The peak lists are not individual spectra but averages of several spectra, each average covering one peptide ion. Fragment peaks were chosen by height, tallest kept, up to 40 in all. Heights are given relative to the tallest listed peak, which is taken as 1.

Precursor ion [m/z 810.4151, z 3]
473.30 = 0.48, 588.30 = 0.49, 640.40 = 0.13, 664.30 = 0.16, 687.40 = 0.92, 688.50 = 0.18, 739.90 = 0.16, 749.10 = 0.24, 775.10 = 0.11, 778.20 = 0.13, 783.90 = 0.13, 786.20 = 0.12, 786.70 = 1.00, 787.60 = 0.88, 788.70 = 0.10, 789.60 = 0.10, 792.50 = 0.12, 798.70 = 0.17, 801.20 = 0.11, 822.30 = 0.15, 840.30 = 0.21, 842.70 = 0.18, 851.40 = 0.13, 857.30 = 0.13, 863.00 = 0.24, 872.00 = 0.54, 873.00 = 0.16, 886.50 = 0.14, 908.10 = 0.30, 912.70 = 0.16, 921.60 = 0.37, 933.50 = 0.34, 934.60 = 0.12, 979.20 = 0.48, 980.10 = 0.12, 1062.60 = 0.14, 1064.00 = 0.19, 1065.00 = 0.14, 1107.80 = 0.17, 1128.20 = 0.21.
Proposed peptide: TNDGNILEPGKDLEFVVDGIQR 99%
Monoisotopic mass: 2428.2234 Da
Matched intensity: 69%
Cleavages seen: 12 of 21
From protein: DNA-directed RNA polymerase I subunit rpa43 (rpa43, O43036)
Position in protein: 138-159
Taxon: Schizosaccharomyces pombe
Residues whose order the peaks leave open: T1-N2, D3-I6, P9-L13, G19-I20
Fragment ions: y4 at 473.30; y5 at 588.30; y6 at 687.40; y6 isotope at 688.50; b14-H2O++ at 739.90; b14++ at 749.10; y14++ or y7 at 786.70; b15++ at 822.30; y15++ at 851.40; b8 at 857.30; b16-H2O++ at 863.00; b16++ at 872.00; y16++ at 908.10; b17-H2O++ at 912.70; b17++ at 921.60; y8 at 933.50; y8 isotope at 934.60; b18++ at 979.20; y9 at 1062.60; b20++ at 1064.00; y20++ at 1107.80; b21++ at 1128.20

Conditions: Sample origin: Schizosaccharomyces pombe. The experiment used CID for fragmentation. The fragment scans are low resolution (about ±0.5 m/z).